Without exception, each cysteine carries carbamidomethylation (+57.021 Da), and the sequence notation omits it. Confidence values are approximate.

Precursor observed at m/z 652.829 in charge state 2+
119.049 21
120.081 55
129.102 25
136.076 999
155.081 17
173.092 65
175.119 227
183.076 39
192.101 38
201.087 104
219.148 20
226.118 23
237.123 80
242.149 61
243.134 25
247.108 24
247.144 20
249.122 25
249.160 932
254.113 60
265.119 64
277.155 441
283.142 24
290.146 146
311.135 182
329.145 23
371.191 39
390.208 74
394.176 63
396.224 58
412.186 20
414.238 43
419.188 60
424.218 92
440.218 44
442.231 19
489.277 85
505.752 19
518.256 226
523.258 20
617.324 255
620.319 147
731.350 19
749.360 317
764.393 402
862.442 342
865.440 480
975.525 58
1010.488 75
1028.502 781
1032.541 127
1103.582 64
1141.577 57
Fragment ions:
175.119	y1
290.146	y2
419.188	y3
518.256	y4
617.324	y5
764.393	y6
865.440	y7
1028.502	y8
277.155	b2
440.218	b3
424.218	y7-H2O^2+
1010.488	y8-H2O
505.752	y8-H2O^2+
523.258	b4-H2O
249.160	a2
219.148	internal FV-CO
237.123	internal YT-CO
247.108	internal YT-H2O
247.144	internal FV
249.122	internal TF
265.119	internal YT
394.176	internal YTF-H2O
412.186	internal YTF
120.081	F immonium
136.076	Y immonium
Interpretation: YLYTFVVEDR [0.99]
Chemical formula: C62H89N13O18 | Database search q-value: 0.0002 | Precursor neutral mass: 1303.643 Da
Another precursor seems to contribute: EAAGLLEMVSQR/2 at m/z 652.34, with b2 201.087, b4 329.145, y3 390.208, b5 442.231, y4 489.277, y5 620.319, y6 749.360, y7 862.442, y8 975.525, y10 1103.582

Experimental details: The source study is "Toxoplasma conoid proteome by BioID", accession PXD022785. The specimen is from Toxoplasma gondii RH. The study sought to identify conoid-associated proteins in Toxoplasma gondii tachyzoites by proximity biotinylation (BioID). Three apical bait proteins (SAS6L, RNG2, MORN3) were fused to the biotin ligase BirA*, and streptavidin-enriched proteins were compared with those from the untagged parental line by label-free spectral counting. Sample details: strain: RH Δku80 TATi; material: tachyzoites; treatment: biotin; dose: 150 µM; time: 24 h; medium: ED1 medium in human foreskin fibroblasts; extract: streptavidin pulldown. Digestion enzyme: trypsin. The data come from Q Exactive.